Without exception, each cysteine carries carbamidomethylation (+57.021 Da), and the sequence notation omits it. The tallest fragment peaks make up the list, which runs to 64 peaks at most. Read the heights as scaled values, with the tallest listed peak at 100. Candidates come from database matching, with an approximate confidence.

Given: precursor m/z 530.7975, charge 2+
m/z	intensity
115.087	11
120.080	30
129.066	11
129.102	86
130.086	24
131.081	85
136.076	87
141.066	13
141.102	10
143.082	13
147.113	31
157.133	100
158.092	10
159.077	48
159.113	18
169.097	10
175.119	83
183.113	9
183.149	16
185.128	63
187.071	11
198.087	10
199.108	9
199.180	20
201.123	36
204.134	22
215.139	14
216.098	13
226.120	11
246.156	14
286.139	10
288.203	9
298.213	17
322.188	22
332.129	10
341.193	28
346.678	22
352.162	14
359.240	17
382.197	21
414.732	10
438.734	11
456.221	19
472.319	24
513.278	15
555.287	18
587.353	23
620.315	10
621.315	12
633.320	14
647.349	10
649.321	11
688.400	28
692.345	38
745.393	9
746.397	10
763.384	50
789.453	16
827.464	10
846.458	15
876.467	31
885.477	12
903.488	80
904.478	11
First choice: AIIAHVDHGK (confidence 0.99)
Elemental formula: C47H77N15O13; Matched intensity: 39%; Cleavages seen: 8 of 9; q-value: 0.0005; Protein match: Large ribosomal subunit assembly factor BipA (bipA, Q1LLS3); Species: Cupriavidus metallidurans; Observed mass: 1059.580 Da
Matched peaks: 129.10 y1-H2O+; 130.09 y1-NH3+; 147.11 y1+; 157.13 a2+; 185.13 b2+; 204.13 y2+; 298.21 b3+; 322.19 int(IAH); 341.19 y3+; 346.68 y6++; 352.16 int(HVD); 382.20 y7++; 438.73 y8++; 456.22 y4+; 555.29 y5+; 692.35 y6+; 763.38 y7+; 876.47 y8+

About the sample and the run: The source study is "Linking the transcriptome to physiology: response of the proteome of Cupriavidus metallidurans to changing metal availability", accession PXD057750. The sample under study is from Cupriavidus metallidurans CH34. Conditions of this sample: medium: Tris-buffered mineral salt medium with sodium gluconate. Protein cleavage by trypsin. Instrument: Orbitrap Exploris 480 (fragmentation by HCD).